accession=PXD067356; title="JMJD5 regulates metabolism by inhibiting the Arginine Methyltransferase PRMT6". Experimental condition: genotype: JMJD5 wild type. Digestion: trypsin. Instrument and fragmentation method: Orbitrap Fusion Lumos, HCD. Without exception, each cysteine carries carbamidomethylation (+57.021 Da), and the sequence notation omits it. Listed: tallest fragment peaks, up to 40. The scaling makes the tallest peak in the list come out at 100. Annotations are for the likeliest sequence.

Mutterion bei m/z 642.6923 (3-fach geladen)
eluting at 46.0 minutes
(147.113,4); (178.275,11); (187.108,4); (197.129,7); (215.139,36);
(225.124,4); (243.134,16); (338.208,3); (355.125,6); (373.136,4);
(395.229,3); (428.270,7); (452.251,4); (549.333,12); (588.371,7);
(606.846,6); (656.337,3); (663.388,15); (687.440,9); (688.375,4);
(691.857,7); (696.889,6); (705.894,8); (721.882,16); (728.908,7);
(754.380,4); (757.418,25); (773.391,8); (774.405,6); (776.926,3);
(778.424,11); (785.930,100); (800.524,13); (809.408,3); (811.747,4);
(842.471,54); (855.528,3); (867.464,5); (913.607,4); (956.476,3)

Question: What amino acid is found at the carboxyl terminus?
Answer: K, lysine.

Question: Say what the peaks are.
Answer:
147.11  y1
855.53  y6
428.27  y6^2+
549.33  y8^2+
606.85  y9^2+
663.39  y10^2+
728.91  y11^2+
757.42  y12^2+
785.93  y13^2+
842.47  y14^2+
243.13  b2
776.93  y13-18^2+
225.12  b2-18
338.21  b3-18
395.23  b4-18
452.25  b5-18
215.14  a2

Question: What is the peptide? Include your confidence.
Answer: EIIGGMLDIEPRLWRK - good or EIIGGMLDLEPRLWRK - speculative
The I/L forms fit the peaks equally well.
Looks chimeric with: EDQILVSLAGLK [z=2] - b3 373.14, y6 588.37, y7 687.44, y8 800.52, y9 913.61